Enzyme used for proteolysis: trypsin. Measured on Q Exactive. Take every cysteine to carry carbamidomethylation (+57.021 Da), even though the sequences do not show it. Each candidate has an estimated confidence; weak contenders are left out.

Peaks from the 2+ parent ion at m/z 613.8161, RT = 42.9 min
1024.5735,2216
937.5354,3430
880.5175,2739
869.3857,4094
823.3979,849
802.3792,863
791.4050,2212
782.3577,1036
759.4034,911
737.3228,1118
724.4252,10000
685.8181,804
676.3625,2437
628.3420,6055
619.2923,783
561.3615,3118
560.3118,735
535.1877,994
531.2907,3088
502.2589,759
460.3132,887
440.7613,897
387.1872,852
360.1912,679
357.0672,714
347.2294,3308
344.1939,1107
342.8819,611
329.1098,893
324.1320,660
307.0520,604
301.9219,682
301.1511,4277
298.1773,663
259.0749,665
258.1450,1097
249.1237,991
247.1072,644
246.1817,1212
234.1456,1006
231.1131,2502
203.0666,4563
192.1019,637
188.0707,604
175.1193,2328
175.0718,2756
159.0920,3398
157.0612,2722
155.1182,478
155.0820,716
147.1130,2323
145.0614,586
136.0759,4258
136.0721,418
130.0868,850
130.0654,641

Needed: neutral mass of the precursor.
It is 1225.618 Da, since (m/z − 1.00728) × 2 gives that value.

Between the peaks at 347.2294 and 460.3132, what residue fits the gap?
The two peaks differ by 113.0838; this matches leucine or isoleucine (L/I), residue mass 113.0841.

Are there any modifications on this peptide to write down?
Yes. To be listed: formylation on K5.

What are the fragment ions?
y1 +K	147.11
y2 +V	246.18
y3 +T	347.23
y4 +L	460.31
y5 +T	561.36
y6 +Y	724.43
y7 +K(+27.99)	880.52
y7^2+	440.76
y8 +G	937.54
y9 +S	1024.57
b2 +SD	203.07
y1-17	130.09
b4-18	329.11
a2	175.07
int(SG)	145.06
int(SGK(+27.99))	301.15
imm Y	136.08

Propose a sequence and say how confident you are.
#1 SDSGK(+27.99)YTLTVK, fairly confident, 90%

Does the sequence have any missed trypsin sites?
Zero missed sites.